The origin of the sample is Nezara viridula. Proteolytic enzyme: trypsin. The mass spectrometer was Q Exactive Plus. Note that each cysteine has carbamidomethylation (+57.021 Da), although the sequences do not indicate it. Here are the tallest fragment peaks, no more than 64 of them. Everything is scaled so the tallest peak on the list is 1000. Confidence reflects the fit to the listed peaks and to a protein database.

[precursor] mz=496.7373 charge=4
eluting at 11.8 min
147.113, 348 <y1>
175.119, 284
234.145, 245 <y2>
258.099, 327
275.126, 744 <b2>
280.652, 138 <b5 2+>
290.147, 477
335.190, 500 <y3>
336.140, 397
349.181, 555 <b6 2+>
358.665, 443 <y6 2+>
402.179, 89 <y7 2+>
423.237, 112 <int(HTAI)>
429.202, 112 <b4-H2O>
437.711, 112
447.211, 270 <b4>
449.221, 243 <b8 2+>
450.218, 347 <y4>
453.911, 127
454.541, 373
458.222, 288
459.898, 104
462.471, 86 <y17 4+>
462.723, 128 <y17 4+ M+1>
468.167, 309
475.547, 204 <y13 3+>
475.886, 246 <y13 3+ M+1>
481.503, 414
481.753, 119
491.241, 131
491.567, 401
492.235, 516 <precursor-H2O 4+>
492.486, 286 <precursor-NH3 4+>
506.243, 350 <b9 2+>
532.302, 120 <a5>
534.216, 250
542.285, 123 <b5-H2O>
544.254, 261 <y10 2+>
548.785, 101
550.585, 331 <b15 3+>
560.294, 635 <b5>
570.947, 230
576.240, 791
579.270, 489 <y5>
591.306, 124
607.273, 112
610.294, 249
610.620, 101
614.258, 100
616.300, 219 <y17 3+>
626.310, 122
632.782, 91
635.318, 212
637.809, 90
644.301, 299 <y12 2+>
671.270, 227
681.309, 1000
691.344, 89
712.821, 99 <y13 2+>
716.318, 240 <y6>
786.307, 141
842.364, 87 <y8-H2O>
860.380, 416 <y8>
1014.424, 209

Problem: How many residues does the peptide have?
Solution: 18 amino acid residues.

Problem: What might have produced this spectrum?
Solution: HHTAIHAENLGSHEDTSK (firm)